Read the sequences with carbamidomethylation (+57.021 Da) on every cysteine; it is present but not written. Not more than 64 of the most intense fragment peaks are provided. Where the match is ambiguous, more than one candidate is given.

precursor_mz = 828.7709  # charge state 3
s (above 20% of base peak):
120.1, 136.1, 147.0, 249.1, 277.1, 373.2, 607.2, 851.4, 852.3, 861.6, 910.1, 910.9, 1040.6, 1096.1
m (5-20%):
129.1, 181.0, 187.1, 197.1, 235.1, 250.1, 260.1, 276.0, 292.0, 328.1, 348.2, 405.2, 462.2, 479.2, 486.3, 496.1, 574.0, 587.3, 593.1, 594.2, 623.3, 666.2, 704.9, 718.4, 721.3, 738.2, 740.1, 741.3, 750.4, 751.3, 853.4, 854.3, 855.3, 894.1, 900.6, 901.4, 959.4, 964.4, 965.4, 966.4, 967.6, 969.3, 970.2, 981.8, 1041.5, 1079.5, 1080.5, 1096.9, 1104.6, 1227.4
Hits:
1. LYQFNPHMLNFDITYTILLK 0.99
Molecular formula: C119H178N26O30S; Calculated monoisotopic mass: 2483.2923 Da; Precursor mass error: -0.6 ppm; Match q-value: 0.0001; Protein match: Eukaryotic translation initiation factor 3 subunit K (eIF3k, Q9W2D9); Organism: Drosophila melanogaster; Order not fixed by the main ion series: L1-Y2, F4-N5, H7-F11
Ion assignments:
147.0  y1+
260.1  y2+
373.2  y3+
187.1  y3++
486.3  y4+
587.3  y5+
750.4  y6+
851.4  y7+
964.4  y8+
1079.5  y9+
861.6  y14++
910.1  y15++
607.2  y15+++
1040.6  y17++
277.1  b2+
405.2  b3+
666.2  b5+
718.4  y12-H2O++
249.1  a2+
120.1  F immonium
136.1  Y immonium
852.3  y7+ iso1
1080.5  y9+ iso1

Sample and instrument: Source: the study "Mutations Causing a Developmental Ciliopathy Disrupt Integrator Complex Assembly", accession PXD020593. Organisms in this study: Drosophila melanogaster and Homo sapiens. The study identifies INTS13 germline variants in families with an oral-facial-digital ciliopathy and tests how they affect Integrator complex assembly. These runs are affinity pull-downs from nuclear extracts of S2 cells expressing tagged wild-type INTS13, the two patient-derived INTS13 variants, or INTS15, compared with control pull-downs, to identify co-purifying Integrator subunits. Sample conditions: strain: S2. The protease here was trypsin. Recorded on Orbitrap Fusion. Fragments were measured at unit resolution, so match them within 0.5 m/z.